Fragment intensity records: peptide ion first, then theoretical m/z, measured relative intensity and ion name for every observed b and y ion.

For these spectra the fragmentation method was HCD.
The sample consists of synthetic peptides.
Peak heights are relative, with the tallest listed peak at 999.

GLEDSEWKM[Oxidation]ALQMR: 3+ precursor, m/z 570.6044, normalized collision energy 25
171.113	280	b(2)
175.119	40	y(1)
300.155	40	b(3)
306.159	20	y(2)
415.182	20	b(4)
434.218	100	y(3)
447.238	60	y(7)++
540.278	130	y(8)++
546.737	10	b(9)++
547.302	50	y(4)
582.255	10	b(10)++
604.799	40	y(9)++
618.339	70	y(5)
638.798	10	b(11)++
648.315	170	y(10)++
705.829	400	y(11)++
765.375	50	y(6)
770.350	999	y(12)++
893.470	20	y(7)
945.431	10	b(8)

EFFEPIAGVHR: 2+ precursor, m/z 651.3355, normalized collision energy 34
175.119	210	y(1)
277.118	430	b(2)
312.178	40	y(2)
375.224	150	y(7)++
424.187	60	b(3)
468.268	120	y(4)
539.305	200	y(5)
553.229	20	b(4)
652.389	80	y(6)
749.442	999	y(7)
878.484	170	y(8)
1025.553	170	y(9)

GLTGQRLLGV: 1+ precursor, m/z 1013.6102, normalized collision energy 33
171.113	71	b(2)
272.160	71	b(3)
457.241	143	b(5)
557.377	143	y(5)
613.342	999	b(6)
685.436	71	y(6)
726.426	214	b(7)
742.457	178	y(7)
839.510	214	b(8)
843.505	107	y(8)
896.531	250	b(9)

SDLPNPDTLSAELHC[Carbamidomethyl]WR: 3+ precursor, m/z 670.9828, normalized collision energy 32
175.119	90	y(1)
203.066	170	b(2)
316.150	70	b(3)
329.648	40	y(4)++
361.198	60	y(2)
386.190	30	y(5)++
450.711	20	y(6)++
486.229	20	y(7)++
521.229	170	y(3)
529.745	120	y(8)++
586.287	50	y(9)++
636.811	140	y(10)++
658.288	230	y(4)
694.325	90	y(11)++
742.851	999	y(12)++
771.372	150	y(5)
799.873	130	y(13)++
848.399	210	y(14)++
900.414	130	y(6)
904.941	20	y(15)++
971.452	160	y(7)
1058.484	330	y(8)
1171.568	90	y(9)
1272.615	90	y(10)
1387.642	30	y(11)
1484.695	110	y(12)

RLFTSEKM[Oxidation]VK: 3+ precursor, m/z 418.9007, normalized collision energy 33
147.113	240	y(1)
246.181	100	y(2)
259.658	20	b(4)++
261.159	50	y(4)++
270.192	759	b(2)
325.681	10	y(5)++
369.197	80	y(6)++
393.217	250	y(3)
417.261	999	b(3)
419.721	30	y(7)++
431.743	10	b(7)++
505.260	50	b(8)++
518.309	310	b(4)
521.312	230	y(4)
554.795	20	b(9)++
605.341	230	b(5)
650.354	110	y(5)
734.383	230	b(6)
737.386	150	y(6)
838.434	30	y(7)
862.478	240	b(7)

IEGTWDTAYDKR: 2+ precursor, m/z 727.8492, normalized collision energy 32
175.119	260	y(1)
243.134	480	b(2)
300.155	180	b(3)
303.214	999	y(2)
377.198	20	y(6)++
401.203	110	b(4)
418.241	100	y(3)
434.712	20	y(7)++
527.751	140	y(8)++
578.275	100	y(9)++
581.304	160	y(4)
587.282	20	b(5)
606.786	310	y(10)++
652.341	220	y(5)
671.307	220	y(11)++
702.309	20	b(6)
753.389	559	y(6)
868.416	679	y(7)
1037.457	40	b(9)
1054.495	539	y(8)
1155.543	90	y(9)
1212.564	589	y(10)
1341.607	120	y(11)

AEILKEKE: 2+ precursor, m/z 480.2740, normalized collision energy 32
148.060	260	y(1)
201.087	999	b(2)
276.155	270	y(2)
314.171	300	b(3)
323.692	30	y(5)++
380.234	270	y(6)++
405.198	270	y(3)
427.255	70	b(4)
444.755	170	y(7)++
533.293	679	y(4)
646.377	839	y(5)
684.393	100	b(6)
759.461	639	y(6)
888.504	100	y(7)

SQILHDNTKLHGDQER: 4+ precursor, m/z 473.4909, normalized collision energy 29
175.119	60	y(1)
216.098	400	b(2)
304.162	10	y(2)
329.182	30	b(3)
371.167	170	y(6)++
399.871	20	y(10)+++
427.709	50	y(7)++
432.220	90	y(3)
438.213	40	y(11)+++
483.899	979	y(12)+++
491.757	40	y(8)++
519.272	20	b(9)++
521.594	569	y(13)+++
542.281	50	y(9)++
547.247	20	y(4)
559.289	999	y(14)+++
599.302	120	y(10)++
601.975	80	y(15)+++
604.269	210	y(5)
644.344	10	b(11)++
656.816	370	y(11)++
694.352	20	b(6)
725.345	300	y(12)++
741.327	90	y(6)
781.887	50	y(13)++
854.411	40	y(7)

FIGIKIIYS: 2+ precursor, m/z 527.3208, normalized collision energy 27
106.050	160	y(1)
261.160	430	b(2)
269.113	340	y(2)
318.181	100	b(3)
382.197	10	y(3)
393.268	20	b(7)++
431.265	40	b(4)
453.787	20	y(8)++
495.281	10	y(4)
559.360	30	b(5)
623.376	110	y(5)
672.444	140	b(6)
736.460	40	y(6)
785.528	430	b(7)
793.482	999	y(7)
906.566	60	y(8)
948.592	130	b(8)

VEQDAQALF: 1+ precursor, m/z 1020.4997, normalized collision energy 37
166.086	151	y(1)
229.118	999	b(2)
279.170	113	y(2)
357.177	358	b(3)
472.204	377	b(4)
543.241	320	b(5)
671.299	75	b(6)
742.337	94	b(7)

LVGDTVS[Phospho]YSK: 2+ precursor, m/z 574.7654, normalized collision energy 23
213.160	539	b(2)
270.181	40	b(3)
385.208	50	b(4)
518.223	50	y(9)++
564.207	70	y(4)
663.275	40	y(5)
764.323	80	y(6)
879.350	40	y(7)
936.371	999	y(8)
1035.439	90	y(9)

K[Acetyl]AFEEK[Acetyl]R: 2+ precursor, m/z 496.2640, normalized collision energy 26
175.119	70	y(1)
242.150	350	b(2)
345.224	70	y(2)
375.693	20	y(5)++
389.218	130	b(3)
474.267	120	y(3)
518.261	20	b(4)
603.310	240	y(4)
647.304	20	b(5)
750.378	999	y(5)
817.409	10	b(6)
821.415	330	y(6)

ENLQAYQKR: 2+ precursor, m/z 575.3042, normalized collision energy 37
175.119	430	y(1)
244.093	480	b(2)
303.214	100	y(2)
357.177	80	b(3)
397.219	60	y(6)++
431.272	150	y(3)
453.761	60	y(7)++
594.336	400	y(4)
665.373	999	y(5)
793.432	789	y(6)
906.516	320	y(7)

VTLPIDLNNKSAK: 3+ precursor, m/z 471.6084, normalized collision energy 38
147.113	300	y(1)
201.123	739	b(2)
218.150	180	y(2)
305.182	370	y(3)
331.185	20	y(6)++
387.727	110	y(7)++
411.260	100	b(4)
433.277	190	y(4)
445.241	200	y(8)++
501.783	190	y(9)++
524.344	10	b(5)
547.320	220	y(5)
550.309	679	y(10)++
606.851	30	y(11)++
661.363	350	y(6)
774.447	330	y(7)
889.474	999	y(8)
1002.558	360	y(9)
1099.611	160	y(10)